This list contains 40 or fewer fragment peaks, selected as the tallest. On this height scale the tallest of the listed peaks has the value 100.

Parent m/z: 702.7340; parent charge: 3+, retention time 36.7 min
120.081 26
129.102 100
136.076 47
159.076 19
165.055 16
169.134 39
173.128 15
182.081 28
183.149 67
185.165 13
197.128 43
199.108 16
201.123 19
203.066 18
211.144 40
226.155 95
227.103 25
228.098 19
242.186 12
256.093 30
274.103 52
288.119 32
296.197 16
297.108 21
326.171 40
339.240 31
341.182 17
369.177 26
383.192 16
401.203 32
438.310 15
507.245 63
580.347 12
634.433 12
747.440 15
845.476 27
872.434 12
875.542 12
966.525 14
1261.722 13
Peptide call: DGTIKPKPEPVVPKIPIDY
Probability: 90%
Modifications: none
Molecular formula: C99H160N22O28
Monoisotopic mass: 2105.1772 Da
Precursor mass error: +1.4 ppm
Matched intensity: 36%
Neutral mass: 2105.180 Da
Order taken from the database: D1-T3, I4-E9, P10-V12, P13-I15, P16-I17
Peaks accounted for: Y immonium = 136.08; y(1) = 182.08; b(3)-H2O = 256.09; b(3) = 274.10; internal PVV = 296.20; y(2) = 297.11; internal EPV = 326.17; internal IKP = 339.24; b(4)-H2O = 369.18; internal VPKI = 438.31; y(4) = 507.25; y(7) = 845.48; b(9) = 966.53; b(12) = 1261.72

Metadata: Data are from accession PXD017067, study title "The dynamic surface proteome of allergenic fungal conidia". Enzymatic digestion was performed using trypsin. The instrument was Q Exactive.